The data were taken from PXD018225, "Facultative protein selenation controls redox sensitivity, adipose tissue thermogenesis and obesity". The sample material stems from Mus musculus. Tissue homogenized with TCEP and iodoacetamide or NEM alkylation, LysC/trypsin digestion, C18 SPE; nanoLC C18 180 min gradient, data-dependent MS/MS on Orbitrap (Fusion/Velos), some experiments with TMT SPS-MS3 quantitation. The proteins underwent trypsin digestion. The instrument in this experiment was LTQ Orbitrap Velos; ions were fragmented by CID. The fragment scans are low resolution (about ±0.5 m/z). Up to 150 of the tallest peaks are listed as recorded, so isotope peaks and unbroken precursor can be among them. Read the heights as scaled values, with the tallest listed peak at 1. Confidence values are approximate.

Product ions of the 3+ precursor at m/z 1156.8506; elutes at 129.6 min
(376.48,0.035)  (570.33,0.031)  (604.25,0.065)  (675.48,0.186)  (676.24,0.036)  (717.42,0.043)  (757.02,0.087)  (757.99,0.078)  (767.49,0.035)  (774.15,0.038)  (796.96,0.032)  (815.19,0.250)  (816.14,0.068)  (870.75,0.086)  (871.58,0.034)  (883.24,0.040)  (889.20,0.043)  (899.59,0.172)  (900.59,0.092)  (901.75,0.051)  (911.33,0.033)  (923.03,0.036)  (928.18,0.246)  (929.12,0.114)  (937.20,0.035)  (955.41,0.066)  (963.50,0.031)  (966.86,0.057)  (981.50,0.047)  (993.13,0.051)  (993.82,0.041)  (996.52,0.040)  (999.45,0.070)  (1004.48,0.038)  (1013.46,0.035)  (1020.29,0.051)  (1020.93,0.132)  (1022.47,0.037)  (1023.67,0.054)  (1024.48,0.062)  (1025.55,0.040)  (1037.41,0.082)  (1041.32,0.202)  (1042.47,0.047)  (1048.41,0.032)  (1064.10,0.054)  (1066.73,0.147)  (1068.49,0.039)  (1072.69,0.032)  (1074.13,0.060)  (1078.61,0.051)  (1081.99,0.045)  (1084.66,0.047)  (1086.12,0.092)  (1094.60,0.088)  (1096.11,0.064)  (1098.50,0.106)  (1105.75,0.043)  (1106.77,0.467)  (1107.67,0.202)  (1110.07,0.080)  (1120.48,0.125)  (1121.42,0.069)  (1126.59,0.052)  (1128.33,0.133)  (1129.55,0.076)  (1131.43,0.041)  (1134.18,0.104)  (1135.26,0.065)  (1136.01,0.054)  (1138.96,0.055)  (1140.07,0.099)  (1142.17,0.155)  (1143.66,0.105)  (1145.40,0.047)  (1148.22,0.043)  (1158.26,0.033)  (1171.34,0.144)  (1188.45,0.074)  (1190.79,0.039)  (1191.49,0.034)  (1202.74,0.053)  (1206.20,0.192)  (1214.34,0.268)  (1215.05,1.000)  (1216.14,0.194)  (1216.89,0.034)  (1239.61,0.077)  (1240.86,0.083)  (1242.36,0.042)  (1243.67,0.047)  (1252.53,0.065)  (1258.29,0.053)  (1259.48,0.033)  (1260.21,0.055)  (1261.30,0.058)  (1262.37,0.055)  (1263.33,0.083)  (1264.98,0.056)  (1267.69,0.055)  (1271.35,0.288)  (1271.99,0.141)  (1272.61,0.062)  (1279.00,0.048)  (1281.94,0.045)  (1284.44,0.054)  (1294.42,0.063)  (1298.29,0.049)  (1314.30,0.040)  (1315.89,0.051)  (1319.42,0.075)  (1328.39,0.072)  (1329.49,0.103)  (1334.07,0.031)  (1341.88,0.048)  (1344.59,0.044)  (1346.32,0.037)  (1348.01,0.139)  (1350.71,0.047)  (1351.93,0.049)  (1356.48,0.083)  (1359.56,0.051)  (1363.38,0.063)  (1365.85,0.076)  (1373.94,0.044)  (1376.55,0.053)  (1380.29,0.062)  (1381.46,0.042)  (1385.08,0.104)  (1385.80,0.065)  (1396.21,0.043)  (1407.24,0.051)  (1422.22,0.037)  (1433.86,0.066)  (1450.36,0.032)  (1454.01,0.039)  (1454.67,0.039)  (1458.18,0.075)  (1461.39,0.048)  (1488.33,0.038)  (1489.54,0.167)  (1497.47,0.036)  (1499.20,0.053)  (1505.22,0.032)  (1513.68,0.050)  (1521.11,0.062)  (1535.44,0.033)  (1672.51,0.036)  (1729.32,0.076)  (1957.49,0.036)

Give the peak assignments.
1215.05 is y18 2+, 1106.77 is y16 2+, 1271.35 is y19 2+, 815.19 is b6, 928.18 is b7, 1041.32 is b8, 675.48 is y9 2+, 899.59 is y12 2+, 1489.54 is y23-H2O 2+, 1171.34 is y17 2+, 1128.33 is b9, 1020.93 is y14 2+, 929.12 is b7 isotope, 1385.08 is y22 2+, 757.02 is y10 2+, 870.75 is y11 2+, 1356.48 is y21 2+, 816.14 is b6 isotope, 604.25 is y2, 1252.53 is y8, 1024.48 is y6, 1042.47 is b8 isotope, 717.42 is y3, 1314.30 is b11, 1025.55 is y6 isotope, 963.50 is y13 2+

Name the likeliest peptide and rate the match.
C(nem)EDC(nem)GGLLSEGDNQGC(nem)YPLDGHILC(nem)K(tmt) (almost certain)

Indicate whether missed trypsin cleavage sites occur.
Missed cleavages: none.